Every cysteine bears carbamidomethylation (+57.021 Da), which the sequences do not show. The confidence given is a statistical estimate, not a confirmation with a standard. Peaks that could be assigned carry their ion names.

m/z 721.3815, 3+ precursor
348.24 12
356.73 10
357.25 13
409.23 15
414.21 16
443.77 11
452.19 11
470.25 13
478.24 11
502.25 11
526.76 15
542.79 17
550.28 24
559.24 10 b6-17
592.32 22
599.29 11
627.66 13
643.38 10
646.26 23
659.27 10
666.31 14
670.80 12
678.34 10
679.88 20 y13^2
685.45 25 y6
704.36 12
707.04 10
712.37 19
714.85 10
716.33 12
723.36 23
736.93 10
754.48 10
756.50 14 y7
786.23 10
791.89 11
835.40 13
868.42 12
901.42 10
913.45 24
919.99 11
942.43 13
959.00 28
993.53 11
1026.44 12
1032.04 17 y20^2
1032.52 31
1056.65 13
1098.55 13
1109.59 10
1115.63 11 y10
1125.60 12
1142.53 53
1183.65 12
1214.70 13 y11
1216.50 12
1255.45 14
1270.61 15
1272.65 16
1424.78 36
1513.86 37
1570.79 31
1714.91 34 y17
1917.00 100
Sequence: VFSNGADLSGVTEEAPLKLSK [90%]
Chemical formula: C95H156N24O33 | Matched intensity: 13% | Bond coverage: 7 of 20 | Measured neutral mass: 2161.123 Da | Residues whose order the peaks leave open: F2-N4, G5-L8, S9-G10, T12-E14, P16-K21

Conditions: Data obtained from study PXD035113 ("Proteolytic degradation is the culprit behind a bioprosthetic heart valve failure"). organism=Homo sapiens. The study asks which factors drive structural valve deterioration of bioprosthetic heart valves fixed with ethylene glycol diglycidyl ether (EGDE) instead of glutaraldehyde. Proteomes of EGDE-treated bioprosthetic valves explanted because of structural valve deterioration were compared with native aortic valves excised for calcific aortic valve disease. Cleaved with trypsin. Instrument for these spectra: maXis.